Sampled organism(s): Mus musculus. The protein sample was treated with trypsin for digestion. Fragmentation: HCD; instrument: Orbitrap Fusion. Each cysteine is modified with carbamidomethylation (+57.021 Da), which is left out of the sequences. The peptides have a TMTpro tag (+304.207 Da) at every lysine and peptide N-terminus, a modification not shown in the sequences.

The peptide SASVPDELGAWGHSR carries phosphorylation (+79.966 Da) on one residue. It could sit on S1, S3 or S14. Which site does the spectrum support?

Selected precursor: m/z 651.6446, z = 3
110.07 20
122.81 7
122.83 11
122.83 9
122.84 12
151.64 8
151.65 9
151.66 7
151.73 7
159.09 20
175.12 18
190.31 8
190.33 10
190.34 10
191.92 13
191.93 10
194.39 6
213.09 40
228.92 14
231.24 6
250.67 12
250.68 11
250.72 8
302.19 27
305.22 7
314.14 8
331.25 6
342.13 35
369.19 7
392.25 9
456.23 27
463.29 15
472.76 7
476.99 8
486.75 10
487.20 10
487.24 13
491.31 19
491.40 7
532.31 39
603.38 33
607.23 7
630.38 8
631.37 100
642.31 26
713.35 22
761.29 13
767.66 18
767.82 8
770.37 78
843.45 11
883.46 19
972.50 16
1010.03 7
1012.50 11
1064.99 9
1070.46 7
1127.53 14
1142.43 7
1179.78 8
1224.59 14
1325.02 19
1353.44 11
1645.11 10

The evidence from b1 at 392.25 and b2 at 463.29 fits S3 and not S1. Looking at y4 at 456.23, y5 at 642.31 and y7 at 770.37, the match is with S3, not with S14. Position of the modification: S3. Written out: SAS(ph)VPDELGAWGHSR.

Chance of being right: 0.99
Peaks accounted for: y1 (175.12) | y4 (456.23) | y5 (642.31) | y6 (713.35) | y7 (770.37) | y8 (883.46) | y9 (1012.50) | y10 (1127.53) | y11 (1224.59) | b1 (392.25) | b2 (463.29) | b3-98 (532.31) | b4-98 (631.37) | b6-98 (843.45) | b7-98 (972.50) | internal-PD (213.09) | internal-PDE (342.13) | immonium H (110.07) | immonium W (159.09) | tag ion (305.22)